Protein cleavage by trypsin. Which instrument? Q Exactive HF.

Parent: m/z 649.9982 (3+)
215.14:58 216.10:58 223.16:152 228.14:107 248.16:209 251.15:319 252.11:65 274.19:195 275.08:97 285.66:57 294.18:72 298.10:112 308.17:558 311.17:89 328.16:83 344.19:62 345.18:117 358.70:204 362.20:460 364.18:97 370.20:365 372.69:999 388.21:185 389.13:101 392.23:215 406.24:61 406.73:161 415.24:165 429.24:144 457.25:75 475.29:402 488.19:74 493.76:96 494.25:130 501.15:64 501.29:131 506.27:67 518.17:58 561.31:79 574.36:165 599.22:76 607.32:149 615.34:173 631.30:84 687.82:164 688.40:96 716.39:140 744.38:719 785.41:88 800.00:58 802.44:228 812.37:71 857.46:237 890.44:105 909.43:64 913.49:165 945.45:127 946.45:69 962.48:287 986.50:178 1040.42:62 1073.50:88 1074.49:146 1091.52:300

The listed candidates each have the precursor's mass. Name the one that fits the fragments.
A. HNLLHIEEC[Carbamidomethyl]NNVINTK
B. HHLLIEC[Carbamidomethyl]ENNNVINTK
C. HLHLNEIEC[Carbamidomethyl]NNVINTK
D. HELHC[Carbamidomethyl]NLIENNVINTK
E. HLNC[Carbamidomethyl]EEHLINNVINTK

C, sequence HLHLNEIEC[Carbamidomethyl]NNVINTK. How many b and y ions does each candidate match? 16 for A, 10 for B, 20 for C, 7 for D and 8 for E.

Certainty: 99%
Ion assignments: int(NT) = 216.10; a2 = 223.16; int(LN) = 228.14; y2 = 248.16; b2 = 251.15; int(C[Carbamidomethyl]N) = 275.08; b5(2+) = 308.17; int(NNV) = 328.16; y3-H2O = 344.19; y3-NH3 = 345.18; y3 = 362.20; b6-NH3(2+) = 364.18; b3-H2O = 370.20; b6(2+) = 372.69; b3 = 388.21; int(C[Carbamidomethyl]NN) = 389.13; b7(2+) = 429.24; y4 = 475.29; int(C[Carbamidomethyl]NNV) = 488.19; b8(2+) = 493.76; b4 = 501.29; int(EC[Carbamidomethyl]NN) = 518.17; y5 = 574.36; b5 = 615.34; b11(2+) = 687.82; y6 = 688.40; a6 = 716.39; b6 = 744.38; y7 = 802.44; b7 = 857.46; y8-NH3 = 945.45; y8 = 962.48; b8 = 986.50; y9-NH3 = 1074.49; y9 = 1091.52